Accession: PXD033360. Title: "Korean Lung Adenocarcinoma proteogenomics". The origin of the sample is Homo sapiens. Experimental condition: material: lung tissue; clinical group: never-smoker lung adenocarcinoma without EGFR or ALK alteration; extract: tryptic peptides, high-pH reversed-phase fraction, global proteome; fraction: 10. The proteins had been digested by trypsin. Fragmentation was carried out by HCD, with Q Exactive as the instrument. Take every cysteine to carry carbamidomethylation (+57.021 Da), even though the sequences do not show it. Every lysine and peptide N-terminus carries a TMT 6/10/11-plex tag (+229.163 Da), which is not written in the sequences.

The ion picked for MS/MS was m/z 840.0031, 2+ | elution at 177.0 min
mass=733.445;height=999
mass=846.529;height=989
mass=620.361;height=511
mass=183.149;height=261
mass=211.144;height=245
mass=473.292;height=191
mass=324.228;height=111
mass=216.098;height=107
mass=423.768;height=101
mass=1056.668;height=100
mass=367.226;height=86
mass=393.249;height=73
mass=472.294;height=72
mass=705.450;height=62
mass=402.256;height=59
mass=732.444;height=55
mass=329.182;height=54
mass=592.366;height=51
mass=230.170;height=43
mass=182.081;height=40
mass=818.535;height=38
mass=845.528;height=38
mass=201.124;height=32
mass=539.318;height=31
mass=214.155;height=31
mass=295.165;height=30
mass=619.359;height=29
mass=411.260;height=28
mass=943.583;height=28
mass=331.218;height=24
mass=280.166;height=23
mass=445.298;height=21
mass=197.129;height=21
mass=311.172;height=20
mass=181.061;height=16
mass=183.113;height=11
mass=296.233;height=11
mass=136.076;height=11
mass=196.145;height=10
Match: TAAFLLPILSQIY (99%)
Mods: only the fixed ones; Chemical formula: C79[13C]4H132N15[15N]O20; Bond coverage: 10 of 12; Precursor neutral mass: 1677.992 Da; Peptide ends: one end was not made by the enzyme
Peak assignments: 182.081 [y1], 295.165 [y2], 331.218 [b1], 402.256 [b2], 473.292 [b3], 620.361 [b4], 733.445 [b5], 846.529 [b6], 943.583 [b7], 1056.668 [b8], 445.298 [a3], 592.366 [a4], 705.450 [a5], 818.535 [a6], 183.113 [int. LS-H2O], 183.149 [int. LP-CO], 201.124 [int. LS], 211.144 [int. LP], 216.098 [int. SQ], 311.172 [int. LSQ-H2O], 324.228 [int. LLP], 329.182 [int. LSQ], 411.260 [int. PILS], 539.318 [int. PILSQ], 136.076 [immonium Y], 230.170 [cleaved tag]